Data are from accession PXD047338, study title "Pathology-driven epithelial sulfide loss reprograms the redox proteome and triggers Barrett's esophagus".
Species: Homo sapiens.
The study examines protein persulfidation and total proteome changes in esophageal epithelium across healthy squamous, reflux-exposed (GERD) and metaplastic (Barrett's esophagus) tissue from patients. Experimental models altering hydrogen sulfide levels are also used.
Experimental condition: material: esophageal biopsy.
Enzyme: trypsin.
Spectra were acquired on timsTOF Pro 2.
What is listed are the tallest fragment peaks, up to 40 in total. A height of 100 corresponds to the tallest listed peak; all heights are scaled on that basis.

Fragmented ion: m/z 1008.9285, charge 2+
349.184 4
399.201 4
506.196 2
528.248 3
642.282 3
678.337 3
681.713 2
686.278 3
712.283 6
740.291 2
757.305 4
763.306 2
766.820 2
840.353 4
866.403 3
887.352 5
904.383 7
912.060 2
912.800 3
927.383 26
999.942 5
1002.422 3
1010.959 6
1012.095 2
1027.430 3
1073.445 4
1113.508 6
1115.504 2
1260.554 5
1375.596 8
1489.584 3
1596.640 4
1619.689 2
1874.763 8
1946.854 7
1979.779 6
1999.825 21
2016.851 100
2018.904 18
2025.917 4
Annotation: 349.184 is y_3, 712.283 is y_6, 840.353 is y_7, 927.383 is y_8, 1260.554 is y_11, 1375.596 is y_12, 1874.763 is y_17, 399.201 is b_5, 528.248 is b_6, 642.282 is b_7, 757.305 is b_8, 904.383 is b_9, 740.291 is b_8-NH3, 887.352 is b_9-NH3, 1073.445 is b_11-NH3, 999.942 is p-H2O 2+, 2016.851 is p
Top hit: AANAAENDFSVSQAEM[Dioxidation]SSR
Confidence: fairly confident
Modifications: dioxidation on M16 | Calculated mass: 2015.8491 Da | Bonds covered: 10 of 18 | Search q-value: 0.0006 | Protein: ATP-binding cassette sub-family F member 1 (ABCF1, Q8NE71) | Protein's organism: Homo sapiens | Neutral mass: 2015.842 Da | Residues whose order the peaks leave open: N3-A5, S10-V11, A14-M16, S17-R19